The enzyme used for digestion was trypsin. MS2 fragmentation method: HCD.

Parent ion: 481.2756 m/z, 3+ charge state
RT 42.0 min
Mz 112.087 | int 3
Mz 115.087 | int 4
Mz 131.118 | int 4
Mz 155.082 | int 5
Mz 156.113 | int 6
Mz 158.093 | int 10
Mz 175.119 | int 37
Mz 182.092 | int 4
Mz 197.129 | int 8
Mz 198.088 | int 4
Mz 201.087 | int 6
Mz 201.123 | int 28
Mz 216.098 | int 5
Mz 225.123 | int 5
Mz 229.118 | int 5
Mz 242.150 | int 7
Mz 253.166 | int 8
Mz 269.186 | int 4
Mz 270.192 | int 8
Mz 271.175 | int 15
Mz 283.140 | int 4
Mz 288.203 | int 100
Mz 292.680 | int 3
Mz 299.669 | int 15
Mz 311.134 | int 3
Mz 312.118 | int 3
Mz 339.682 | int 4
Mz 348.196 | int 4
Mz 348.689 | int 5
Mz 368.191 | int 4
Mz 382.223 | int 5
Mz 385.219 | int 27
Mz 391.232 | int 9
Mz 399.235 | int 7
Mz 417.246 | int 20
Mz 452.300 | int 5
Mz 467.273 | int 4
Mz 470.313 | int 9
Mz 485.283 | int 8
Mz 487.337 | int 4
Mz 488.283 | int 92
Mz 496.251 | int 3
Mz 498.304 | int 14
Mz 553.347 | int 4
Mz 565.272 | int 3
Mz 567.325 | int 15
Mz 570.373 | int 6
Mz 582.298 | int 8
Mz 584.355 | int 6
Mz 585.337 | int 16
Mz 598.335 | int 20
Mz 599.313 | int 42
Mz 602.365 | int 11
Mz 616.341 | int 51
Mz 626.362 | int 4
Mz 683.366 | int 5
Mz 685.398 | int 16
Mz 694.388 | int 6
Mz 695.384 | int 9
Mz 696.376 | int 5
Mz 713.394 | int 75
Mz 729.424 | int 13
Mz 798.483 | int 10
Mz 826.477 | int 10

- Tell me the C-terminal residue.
  Residue: arginine (R).

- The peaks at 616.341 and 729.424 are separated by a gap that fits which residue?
  It works out to 113.083, which fits leucine or isoleucine (L/I) (residue mass 113.084).

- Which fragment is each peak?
  immonium R-NH3 = 112.087, y1-NH3 = 158.093, y1 = 175.119, internal-SQ-H2O = 198.088, internal-AE = 201.087, a2 = 201.123, internal-SQ = 216.098, b2 = 229.118, internal-QL = 242.150, y2-H2O = 270.192, y2-NH3 = 271.175, y2 = 288.203, y5-H2O++ = 299.669, b6-H2O++ = 348.196, b6-NH3++ = 348.689, b3-NH3 = 368.191, b3 = 385.219, y3-H2O = 399.235, y3 = 417.246, internal-RISQ = 485.283, y4 = 488.283, b4 = 498.304, b5-H2O = 567.325, b5 = 585.337, y5-H2O = 598.335, y5-NH3 = 599.313, y5 = 616.341, a6 = 685.398, b6-H2O = 695.384, b6 = 713.394, y6 = 729.424, a7 = 798.483, b7 = 826.477

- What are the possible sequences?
  DLRISQLQAELR
Match confidence: firm